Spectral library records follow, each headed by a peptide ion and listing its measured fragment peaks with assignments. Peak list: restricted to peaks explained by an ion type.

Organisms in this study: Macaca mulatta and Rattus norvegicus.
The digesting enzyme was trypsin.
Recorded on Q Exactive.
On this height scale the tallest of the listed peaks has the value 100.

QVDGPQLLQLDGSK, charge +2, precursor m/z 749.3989
129.102 100 y1-H2O
130.086 22 y1-NH3
147.112 29 y1
200.139 79 a2
211.107 27 b2-NH3
228.134 31 b2
291.165 45 y3
325.149 24 b3-H2O
383.152 9 b4-NH3
406.192 29 y4
497.230 11 b5
519.276 29 y5
608.272 9 b6-NH3
630.318 17 y6-NH3
647.336 36 y6
721.354 9 b7-NH3
740.391 27 precursor-H2O^2
760.419 70 y7
873.498 38 y8
1098.604 20 y10
1155.620 22 y11
1270.668 43 y12
Confidence: almost certain, 99%

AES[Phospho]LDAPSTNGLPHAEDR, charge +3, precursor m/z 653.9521
173.091 12 a2
175.118 30 y1
201.086 17 b2
270.107 28 b3-H3PO4
290.144 13 y2
362.669 11 y6^2
490.223 14 y4
569.248 8 b6-H3PO4
627.280 12 y5
647.309 29 y12^2
682.828 10 y13^2
724.333 100 y6
837.423 6 y7
894.440 13 y8
1008.486 13 y9
1109.524 6 y10
Confidence: almost certain, 99%

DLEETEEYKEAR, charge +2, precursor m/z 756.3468
158.092 2 y1-NH3
175.119 12 y1
201.123 100 a2
203.101 3 ET-CO internal
213.086 5 ET-H2O internal
215.138 3 LE-CO internal
229.117 50 b2
231.097 7 ET internal
241.081 8 EE-H2O internal
243.134 5 LE internal
246.155 32 y2
259.092 14 EE internal
342.128 7 EET-H2O internal
358.159 20 b3
360.137 6 EET internal
375.197 14 y3
487.202 7 b4
503.291 15 y4
513.245 8 y8^2
560.255 2 a5
568.766 6 y9-H2O^2
570.238 3 b5-H2O
577.768 7 y9^2
588.248 3 b5
633.284 10 y10-H2O^2
642.288 14 y10^2
666.355 26 y5
689.826 2 y11-H2O^2
698.828 5 y11^2
747.345 5 precursor-H2O^2
747.843 5 precursor-H2O^2 13C
777.386 2 y6-H2O
795.397 23 y6
924.440 32 y7
1007.471 4 y8-H2O
1025.486 51 y8
1136.518 11 y9-H2O
1154.529 36 y9
1265.558 6 y10-H2O
1266.541 8 b10
1283.570 24 y10
Confidence: almost certain, 99%

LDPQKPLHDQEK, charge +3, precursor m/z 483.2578
101.071 15 immonium Q
102.055 13 immonium E
110.072 20 immonium H
129.102 100 y1-H2O
130.086 27 y1-NH3
147.113 38 y1
201.123 49 a2
211.107 10 b2-H2O
229.117 27 b2
258.145 8 y2-H2O
354.213 12 PQK internal
404.212 8 y3
407.219 45 y10^3
463.226 8 PLHD internal
497.769 13 y8^2
519.241 18 y4
552.788 9 y9-H2O^2
553.288 17 y9-NH3^2
610.325 40 y10^2
656.299 21 y5
720.325 9 PLHDQE internal
866.434 96 y7
994.531 21 y8
Confidence: almost certain, 99%

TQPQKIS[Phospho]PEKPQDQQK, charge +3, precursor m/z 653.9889
147.112 8 y1
198.122 11 QP-CO internal
202.117 12 y3^2
212.102 15 b2-H2O
226.117 48 QP internal
230.112 100 b2
257.160 5 y2-H2O
258.142 9 y2-NH3
275.169 4 y2
354.211 24 PQK internal
372.186 8 y6^2
385.217 14 y3-H2O
386.202 11 y3-NH3
403.228 13 y3
467.297 23 PQKI internal
518.258 10 y4
536.240 4 b9-H2O^2
549.280 9 y9^2
577.619 4 y14^3
640.333 8 y11-H3PO4^2
704.377 5 y12-H3PO4^2
704.879 8 y12-H3PO4^2 13C
725.355 14 y6-H2O
743.364 100 y6
753.371 10 y12^2
768.408 4 y13-H3PO4^2
816.935 85 y14-H3PO4^2
865.920 28 y14^2
871.462 12 y7
1079.533 5 y9-H2O
1097.563 23 y9
1166.566 17 y10-H3PO4
1264.550 4 y10
1279.656 16 y11-H3PO4
1407.753 4 y12-H3PO4
Confidence: almost certain, 99%